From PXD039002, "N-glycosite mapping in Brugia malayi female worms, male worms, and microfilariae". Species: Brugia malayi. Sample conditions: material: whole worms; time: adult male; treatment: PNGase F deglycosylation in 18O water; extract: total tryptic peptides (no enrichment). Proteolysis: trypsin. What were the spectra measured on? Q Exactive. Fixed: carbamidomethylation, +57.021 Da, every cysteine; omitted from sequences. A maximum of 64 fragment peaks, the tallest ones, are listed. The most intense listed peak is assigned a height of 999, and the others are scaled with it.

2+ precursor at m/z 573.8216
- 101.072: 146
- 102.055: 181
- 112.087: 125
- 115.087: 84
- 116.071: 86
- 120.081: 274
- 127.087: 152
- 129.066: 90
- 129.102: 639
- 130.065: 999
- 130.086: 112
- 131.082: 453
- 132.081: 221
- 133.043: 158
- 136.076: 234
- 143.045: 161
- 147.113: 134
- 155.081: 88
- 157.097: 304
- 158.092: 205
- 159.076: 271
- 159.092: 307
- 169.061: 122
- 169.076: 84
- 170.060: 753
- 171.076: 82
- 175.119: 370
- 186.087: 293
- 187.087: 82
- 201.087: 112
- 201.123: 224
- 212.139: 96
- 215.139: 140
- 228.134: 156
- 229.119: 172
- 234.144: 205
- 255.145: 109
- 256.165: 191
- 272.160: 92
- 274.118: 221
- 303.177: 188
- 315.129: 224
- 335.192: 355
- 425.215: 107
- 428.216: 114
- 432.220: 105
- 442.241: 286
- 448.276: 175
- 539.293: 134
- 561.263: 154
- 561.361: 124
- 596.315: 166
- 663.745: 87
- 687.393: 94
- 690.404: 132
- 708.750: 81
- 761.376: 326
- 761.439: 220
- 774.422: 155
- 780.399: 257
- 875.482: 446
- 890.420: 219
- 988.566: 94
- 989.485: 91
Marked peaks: {"imm(E)": 102.055, "y1-H2O": 129.102, "y1-NH3": 130.086, "a2": 131.082, "y1": 147.113, "b2": 159.076, "y2": 234.144, "b3": 272.160, "internal NAE": 315.129, "y3": 335.192, "internal INAE": 428.216, "y4": 448.276, "y5": 561.361, "y6": 690.404, "y7": 761.439, "y8": 875.482, "y9": 988.566}
Top hit: SAINAEIITSK (secure)
PTMs: none; Calculated mass: 1145.6292 Da; Share of listed intensity explained: 30%; Cleavages seen: 9 of 10; Measured neutral mass: 1145.629 Da; Stretches of unproven order: S1-A2